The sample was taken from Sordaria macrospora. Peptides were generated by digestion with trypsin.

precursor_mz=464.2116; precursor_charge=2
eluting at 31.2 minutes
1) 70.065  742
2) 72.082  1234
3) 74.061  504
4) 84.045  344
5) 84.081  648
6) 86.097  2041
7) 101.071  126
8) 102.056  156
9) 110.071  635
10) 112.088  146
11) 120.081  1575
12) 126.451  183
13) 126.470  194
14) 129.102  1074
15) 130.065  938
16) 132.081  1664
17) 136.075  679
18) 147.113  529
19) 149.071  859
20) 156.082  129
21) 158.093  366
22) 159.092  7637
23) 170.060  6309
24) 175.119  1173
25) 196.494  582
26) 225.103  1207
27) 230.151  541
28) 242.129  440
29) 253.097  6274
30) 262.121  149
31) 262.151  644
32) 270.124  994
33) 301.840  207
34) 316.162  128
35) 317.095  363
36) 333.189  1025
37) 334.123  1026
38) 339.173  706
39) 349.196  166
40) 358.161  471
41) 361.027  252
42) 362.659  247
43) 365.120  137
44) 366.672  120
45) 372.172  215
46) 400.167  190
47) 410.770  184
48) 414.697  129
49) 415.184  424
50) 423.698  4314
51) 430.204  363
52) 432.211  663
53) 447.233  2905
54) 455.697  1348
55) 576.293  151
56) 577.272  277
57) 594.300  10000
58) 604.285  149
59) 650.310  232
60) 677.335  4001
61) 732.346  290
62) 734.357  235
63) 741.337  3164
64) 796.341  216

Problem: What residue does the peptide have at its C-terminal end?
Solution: Arginine, written R.

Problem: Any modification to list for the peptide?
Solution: Yes, it is modified: oxidation on M2.

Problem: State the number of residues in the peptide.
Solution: Residue count: 7.

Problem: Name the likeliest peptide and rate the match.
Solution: WM[Oxidation]FNASR
Confidence in the match: very strong, 99%

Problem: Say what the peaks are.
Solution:
175.119: y1
262.151: y2
333.189: y3
447.233: y4
594.300: y5
741.337: y6
334.123: b2
158.093: y1-NH3
316.162: y3-NH3
430.204: y4-NH3
576.293: y5-H2O
577.272: y5-NH3
677.335: y6-CH4SO
362.659: y6-NH3++
270.124: b2-CH4SO
432.211: parent-CH4SO++
455.697: parent-NH3++
262.121: internal FN
112.088: immonium R-NH3
120.081: immonium F
159.092: immonium W